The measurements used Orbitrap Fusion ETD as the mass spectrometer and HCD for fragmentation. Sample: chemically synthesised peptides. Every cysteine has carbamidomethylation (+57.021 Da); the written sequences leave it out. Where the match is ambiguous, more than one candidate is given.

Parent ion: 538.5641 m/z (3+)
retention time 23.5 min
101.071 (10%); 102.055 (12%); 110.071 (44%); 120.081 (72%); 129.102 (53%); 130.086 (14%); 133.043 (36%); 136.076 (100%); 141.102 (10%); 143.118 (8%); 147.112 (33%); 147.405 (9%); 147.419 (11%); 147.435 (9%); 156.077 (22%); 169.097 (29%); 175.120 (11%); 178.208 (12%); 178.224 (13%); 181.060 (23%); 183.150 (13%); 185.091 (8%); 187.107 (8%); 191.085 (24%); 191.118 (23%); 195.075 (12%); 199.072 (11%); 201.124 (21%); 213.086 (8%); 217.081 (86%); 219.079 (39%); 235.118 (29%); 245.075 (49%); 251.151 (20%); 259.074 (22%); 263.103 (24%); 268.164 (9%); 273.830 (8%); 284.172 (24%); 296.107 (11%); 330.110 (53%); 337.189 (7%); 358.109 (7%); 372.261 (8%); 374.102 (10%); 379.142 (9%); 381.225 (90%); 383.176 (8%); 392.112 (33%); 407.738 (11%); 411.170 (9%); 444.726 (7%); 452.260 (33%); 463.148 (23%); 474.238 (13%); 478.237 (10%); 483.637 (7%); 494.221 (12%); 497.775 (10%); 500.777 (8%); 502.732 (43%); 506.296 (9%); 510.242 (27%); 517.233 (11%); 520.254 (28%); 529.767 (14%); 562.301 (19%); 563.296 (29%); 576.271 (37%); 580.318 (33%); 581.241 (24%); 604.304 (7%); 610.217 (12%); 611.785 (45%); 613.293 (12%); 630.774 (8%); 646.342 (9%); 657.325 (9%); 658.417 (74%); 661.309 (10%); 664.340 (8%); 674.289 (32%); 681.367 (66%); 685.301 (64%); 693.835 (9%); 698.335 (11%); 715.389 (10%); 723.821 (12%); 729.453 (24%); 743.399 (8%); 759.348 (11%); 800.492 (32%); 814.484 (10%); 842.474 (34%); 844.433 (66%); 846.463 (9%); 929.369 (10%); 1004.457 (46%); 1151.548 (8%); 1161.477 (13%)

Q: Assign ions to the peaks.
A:
m/z 147.11: y1 +K
m/z 284.17: y2 +H
m/z 381.23: y3 +P
m/z 191.12: y3++
m/z 452.26: y4 +A
m/z 580.32: y5 +Q
m/z 681.37: y6 +T
m/z 844.43: y7 +Y
m/z 1004.46: y8 +C
m/z 502.73: y8++
m/z 1151.55: y9 +F
m/z 576.27: y9++
m/z 611.79: y10++ +A
m/z 685.30: y11++ +M(ox)
m/z 245.08: b2 +DE
m/z 392.11: b3 +M(ox)
m/z 463.15: b4 +A
m/z 610.22: b5 +F
m/z 129.10: y1-H2O
m/z 130.09: y1-NH3
m/z 563.30: y5-NH3
m/z 664.34: y6-NH3
m/z 494.22: y8-NH3++
m/z 374.10: b3-H2O
m/z 217.08: a2
m/z 517.23: parent-CH4SO+++
m/z 141.10: internal-AP-CO
m/z 169.10: internal-AP
m/z 191.09: internal-M(ox)A-CO
m/z 219.08: internal-M(ox)A
m/z 235.12: internal-PH
m/z 379.14: internal-AFC
m/z 101.07: immonium Q
m/z 102.06: immonium E
m/z 110.07: immonium H
m/z 120.08: immonium F
m/z 133.04: immonium C(cam)
m/z 136.08: immonium Y

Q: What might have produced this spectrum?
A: {"DEM(ox)AFCYTQAPHK": "99%"}

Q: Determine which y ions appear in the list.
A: y1, y2, y3, y4, y5, y6, y7, y8, y9, y10 and y11.

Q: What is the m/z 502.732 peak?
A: That peak, m/z 502.732, is y8++: the last 8 residues (CYTQAPHK), charge 2+.

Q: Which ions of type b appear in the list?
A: b2, b3, b4 and b5.

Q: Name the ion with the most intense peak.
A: The signal at m/z 136.076 is annotated immonium Y: the immonium ion of tyrosine.